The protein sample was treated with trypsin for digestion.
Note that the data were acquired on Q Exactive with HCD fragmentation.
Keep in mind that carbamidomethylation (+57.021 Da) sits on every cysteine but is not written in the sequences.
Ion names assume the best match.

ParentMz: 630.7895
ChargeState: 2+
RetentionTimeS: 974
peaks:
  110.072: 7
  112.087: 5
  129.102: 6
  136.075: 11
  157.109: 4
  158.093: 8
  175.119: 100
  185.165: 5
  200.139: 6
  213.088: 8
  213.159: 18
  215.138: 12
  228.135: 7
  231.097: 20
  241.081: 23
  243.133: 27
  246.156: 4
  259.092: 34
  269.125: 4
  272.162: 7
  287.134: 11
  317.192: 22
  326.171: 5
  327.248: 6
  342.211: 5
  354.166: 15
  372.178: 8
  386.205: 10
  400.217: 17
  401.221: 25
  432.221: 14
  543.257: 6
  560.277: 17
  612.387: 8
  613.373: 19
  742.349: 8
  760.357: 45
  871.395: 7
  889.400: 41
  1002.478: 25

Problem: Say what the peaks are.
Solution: 112.09 is immonium R-NH3, 157.11 is y1-H2O, 158.09 is y1-NH3, 175.12 is y1, 215.14 is int(EL-CO), 231.10 is a2, 241.08 is b2-H2O, 243.13 is int(EL), 246.16 is y2, 259.09 is b2, 317.19 is y3, 354.17 is b3-H2O, 372.18 is b3, 432.22 is y4, 543.26 is y5-NH3, 560.28 is y5, 742.35 is y7-H2O, 760.36 is y7, 871.40 is y8-H2O, 889.40 is y8, 1002.48 is y9

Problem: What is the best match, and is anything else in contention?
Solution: EELEEAQDAAR - 0.99